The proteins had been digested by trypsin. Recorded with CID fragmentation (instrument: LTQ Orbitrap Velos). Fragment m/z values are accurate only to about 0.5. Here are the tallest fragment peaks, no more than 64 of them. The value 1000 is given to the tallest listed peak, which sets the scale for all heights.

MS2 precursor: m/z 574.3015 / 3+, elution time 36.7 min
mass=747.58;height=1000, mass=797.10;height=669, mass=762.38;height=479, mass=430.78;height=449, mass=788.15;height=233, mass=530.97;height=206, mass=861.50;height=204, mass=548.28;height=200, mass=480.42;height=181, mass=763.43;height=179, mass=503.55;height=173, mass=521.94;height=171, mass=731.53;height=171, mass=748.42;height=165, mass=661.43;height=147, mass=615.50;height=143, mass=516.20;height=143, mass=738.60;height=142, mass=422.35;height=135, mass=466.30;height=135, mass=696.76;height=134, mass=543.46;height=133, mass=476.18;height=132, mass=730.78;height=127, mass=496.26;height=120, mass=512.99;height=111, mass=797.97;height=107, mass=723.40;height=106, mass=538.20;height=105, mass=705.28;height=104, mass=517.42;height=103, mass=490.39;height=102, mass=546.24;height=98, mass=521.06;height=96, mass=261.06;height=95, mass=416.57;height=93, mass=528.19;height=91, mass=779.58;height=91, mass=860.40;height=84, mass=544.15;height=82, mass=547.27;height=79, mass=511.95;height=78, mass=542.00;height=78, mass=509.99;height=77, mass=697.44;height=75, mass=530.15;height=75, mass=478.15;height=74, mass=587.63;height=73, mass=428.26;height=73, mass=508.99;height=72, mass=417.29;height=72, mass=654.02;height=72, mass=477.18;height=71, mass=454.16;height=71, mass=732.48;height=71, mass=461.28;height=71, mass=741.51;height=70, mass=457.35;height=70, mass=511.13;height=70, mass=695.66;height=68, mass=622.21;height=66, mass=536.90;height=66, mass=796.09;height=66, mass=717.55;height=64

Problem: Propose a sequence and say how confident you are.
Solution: KVTYSSGHVTLSAENK [very strong]

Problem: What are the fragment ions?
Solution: 261.06: y2, 461.28: y4, 548.28: y5, 661.43: y6, 762.38: y7, 861.50: y8, 528.19: y10^2, 615.50: y12^2, 696.76: y13^2, 747.58: y14^2, 797.10: y15^2, 723.40: b7, 860.40: b8, 430.78: b8^2, 480.42: b9^2, 530.97: b10^2, 587.63: b11^2, 730.78: b14^2, 705.28: b7-H2O, 788.15: b15^2 or y15-H2O^2, 763.43: y7+i

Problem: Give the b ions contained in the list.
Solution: b7, b8, b9, b10, b11 and b14.

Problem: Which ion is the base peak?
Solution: The peak at m/z 747.58 is the ion y14^2, which here means the last 14 residues (TYSSGHVTLSAENK), charge 2+.

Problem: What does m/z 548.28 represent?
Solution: m/z 548.28 is labelled y5, which refers to the last 5 residues (SAENK), charge 1+.